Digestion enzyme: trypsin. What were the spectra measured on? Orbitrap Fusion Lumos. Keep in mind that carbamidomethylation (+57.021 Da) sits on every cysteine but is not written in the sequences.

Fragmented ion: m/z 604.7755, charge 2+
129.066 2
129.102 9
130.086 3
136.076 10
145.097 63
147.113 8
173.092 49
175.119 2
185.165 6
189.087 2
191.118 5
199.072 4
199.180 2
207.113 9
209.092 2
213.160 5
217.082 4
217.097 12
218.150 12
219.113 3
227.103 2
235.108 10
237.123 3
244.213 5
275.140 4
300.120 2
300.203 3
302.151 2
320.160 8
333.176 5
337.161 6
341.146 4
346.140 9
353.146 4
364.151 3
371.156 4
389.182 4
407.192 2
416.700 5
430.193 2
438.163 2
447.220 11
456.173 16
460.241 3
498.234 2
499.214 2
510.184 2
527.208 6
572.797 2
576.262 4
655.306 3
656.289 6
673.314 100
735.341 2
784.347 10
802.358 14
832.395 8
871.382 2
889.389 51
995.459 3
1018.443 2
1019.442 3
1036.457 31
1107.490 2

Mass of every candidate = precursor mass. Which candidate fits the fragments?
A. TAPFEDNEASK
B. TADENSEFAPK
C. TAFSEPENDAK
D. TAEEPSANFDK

Selected: C, TAFSEPENDAK.

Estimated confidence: firm
Marked peaks:
147.113  y1
218.150  y2
333.176  y3
447.220  y4
576.262  y5
673.314  y6
337.161  y6 2+
802.358  y7
889.389  y8
1036.457  y9
1107.490  y10
173.092  b2
320.160  b3
407.192  b4
129.102  y1-H2O
130.086  y1-NH3
430.193  y4-NH3
655.306  y6-H2O
656.289  y6-NH3
784.347  y7-H2O
871.382  y8-H2O
1018.443  y9-H2O
302.151  b3-H2O
389.182  b4-H2O
145.097  a2
189.087  internal-SE-CO
191.118  internal-AF-CO
199.072  internal-SE-H2O
207.113  internal-FS-CO
209.092  internal-EP-H2O
217.082  internal-SE
217.097  internal-FS-H2O
219.113  internal-AF
227.103  internal-EP
235.108  internal-FS
341.146  internal-PEN
346.140  internal-FSE-H2O
364.151  internal-FSE
456.173  internal-PEND
527.208  internal-PENDA
1019.442  y9-H2O iso1